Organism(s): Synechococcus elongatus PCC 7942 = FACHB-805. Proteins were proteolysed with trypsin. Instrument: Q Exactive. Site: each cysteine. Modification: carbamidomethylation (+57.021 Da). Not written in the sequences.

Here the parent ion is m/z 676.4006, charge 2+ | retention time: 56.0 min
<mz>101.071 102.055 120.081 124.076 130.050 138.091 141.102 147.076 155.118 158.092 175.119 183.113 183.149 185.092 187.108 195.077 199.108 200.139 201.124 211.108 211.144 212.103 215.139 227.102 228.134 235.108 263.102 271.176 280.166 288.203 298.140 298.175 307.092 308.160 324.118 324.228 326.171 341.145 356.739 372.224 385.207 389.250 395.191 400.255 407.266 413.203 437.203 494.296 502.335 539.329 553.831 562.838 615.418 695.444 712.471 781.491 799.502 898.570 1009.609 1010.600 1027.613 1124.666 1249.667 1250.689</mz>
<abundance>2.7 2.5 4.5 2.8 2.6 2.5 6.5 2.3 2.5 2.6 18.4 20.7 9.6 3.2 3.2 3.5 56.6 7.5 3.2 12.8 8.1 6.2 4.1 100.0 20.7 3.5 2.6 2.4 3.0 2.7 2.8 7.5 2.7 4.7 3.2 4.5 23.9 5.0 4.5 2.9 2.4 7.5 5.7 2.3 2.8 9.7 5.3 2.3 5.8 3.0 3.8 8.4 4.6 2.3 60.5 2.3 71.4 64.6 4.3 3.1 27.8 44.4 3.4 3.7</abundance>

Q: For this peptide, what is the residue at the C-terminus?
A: Arginine, R.

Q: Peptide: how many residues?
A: Its length is 12 residues.

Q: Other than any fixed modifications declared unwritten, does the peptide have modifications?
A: No, nothing to report.

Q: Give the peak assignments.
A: 175.119 -> y_1 | 288.203 -> y_2 | 389.250 -> y_3 | 502.335 -> y_4 | 615.418 -> y_5 | 712.471 -> y_6 | 356.739 -> y_6^2 | 799.502 -> y_7 | 400.255 -> y_7^2 | 898.570 -> y_8 | 1027.613 -> y_9 | 1124.666 -> y_10 | 562.838 -> y_10^2 | 228.134 -> b_2 | 158.092 -> y_1-NH3 | 271.176 -> y_2-NH3 | 372.224 -> y_3-NH3 | 695.444 -> y_6-NH3 | 781.491 -> y_7-H2O | 1009.609 -> y_9-H2O | 553.831 -> y_10-H2O^2 | 211.108 -> b_2-NH3 | 308.160 -> b_3-NH3 | 437.203 -> b_4-NH3 | 200.139 -> a_2 | 183.149 -> int PL-CO | 185.092 -> int SP | 187.108 -> int VS | 199.108 -> int PE-CO | 211.144 -> int PL | 212.103 -> int NP | 215.139 -> int LT | 227.102 -> int PE | 280.166 -> int SPL-H2O | 298.175 -> int SPL | 324.228 -> int PLL | 326.171 -> int PEV | 341.145 -> int NPE | 413.203 -> int PEVS | 102.055 -> Imm-E

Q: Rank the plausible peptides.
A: INPEVSPLLTIR
Posterior probability: 99%

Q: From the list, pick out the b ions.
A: b2.

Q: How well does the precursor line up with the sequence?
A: The m/z calculates to 676.4008, so the error is -0.3 ppm.

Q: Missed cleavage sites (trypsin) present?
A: None present.